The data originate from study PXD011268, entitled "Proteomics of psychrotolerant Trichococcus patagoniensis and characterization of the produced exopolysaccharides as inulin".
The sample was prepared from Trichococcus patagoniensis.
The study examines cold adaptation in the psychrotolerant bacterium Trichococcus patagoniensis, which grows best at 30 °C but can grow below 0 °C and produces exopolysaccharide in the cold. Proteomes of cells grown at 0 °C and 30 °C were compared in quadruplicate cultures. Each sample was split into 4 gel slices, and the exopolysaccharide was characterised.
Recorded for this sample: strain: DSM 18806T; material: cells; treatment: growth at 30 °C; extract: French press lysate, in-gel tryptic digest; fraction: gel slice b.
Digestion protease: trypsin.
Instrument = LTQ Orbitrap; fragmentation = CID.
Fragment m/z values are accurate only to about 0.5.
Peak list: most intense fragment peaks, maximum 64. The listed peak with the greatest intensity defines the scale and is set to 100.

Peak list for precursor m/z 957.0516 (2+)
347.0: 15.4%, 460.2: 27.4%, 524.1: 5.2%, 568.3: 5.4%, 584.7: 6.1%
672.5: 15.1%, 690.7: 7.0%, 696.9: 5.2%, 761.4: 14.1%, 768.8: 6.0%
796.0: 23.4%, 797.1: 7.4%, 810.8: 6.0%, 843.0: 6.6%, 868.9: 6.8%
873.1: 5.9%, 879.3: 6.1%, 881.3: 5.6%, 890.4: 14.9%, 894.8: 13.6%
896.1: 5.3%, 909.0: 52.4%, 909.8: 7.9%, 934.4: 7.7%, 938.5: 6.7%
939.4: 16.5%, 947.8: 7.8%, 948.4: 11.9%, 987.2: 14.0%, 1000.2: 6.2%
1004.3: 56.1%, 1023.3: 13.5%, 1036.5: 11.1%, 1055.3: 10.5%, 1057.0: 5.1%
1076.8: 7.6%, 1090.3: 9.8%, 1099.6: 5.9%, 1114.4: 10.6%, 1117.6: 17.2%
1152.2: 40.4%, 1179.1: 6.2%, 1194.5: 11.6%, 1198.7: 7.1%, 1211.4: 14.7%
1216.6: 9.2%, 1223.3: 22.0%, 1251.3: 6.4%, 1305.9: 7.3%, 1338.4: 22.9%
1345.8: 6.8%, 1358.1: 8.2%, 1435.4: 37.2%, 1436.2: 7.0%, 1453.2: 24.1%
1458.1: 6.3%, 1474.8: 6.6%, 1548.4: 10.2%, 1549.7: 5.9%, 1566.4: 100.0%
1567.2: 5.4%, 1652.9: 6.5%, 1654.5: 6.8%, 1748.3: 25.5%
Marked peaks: [(347.0, "y3+"), (460.2, "y4+"), (568.3, "b5+"), (761.4, "y7+"), (796.0, "b7+"), (797.1, "b7+ isotope"), (890.4, "y8+"), (947.8, "prec-H2O++"), (987.2, "y9-NH3+"), (1004.3, "y9+"), (1023.3, "b9+"), (1099.6, "y10-H2O+"), (1117.6, "y10+"), (1152.2, "b10+"), (1216.6, "y11+"), (1223.3, "b11+"), (1549.7, "b14-NH3+"), (1566.4, "b14+"), (1567.2, "b14+ isotope")]
Sequence: VILLEEVLNEATELSLK (99%)
Modified residues: none | Elemental formula: C86H149N19O29 | Calculated mass: 1912.0769 Da | Precursor error: +6.2 ppm | Bonds covered: 9 of 16 | Observed mass: 1912.089 Da | Stretches of unproven order: V1-E5, T12-E13, S15-K17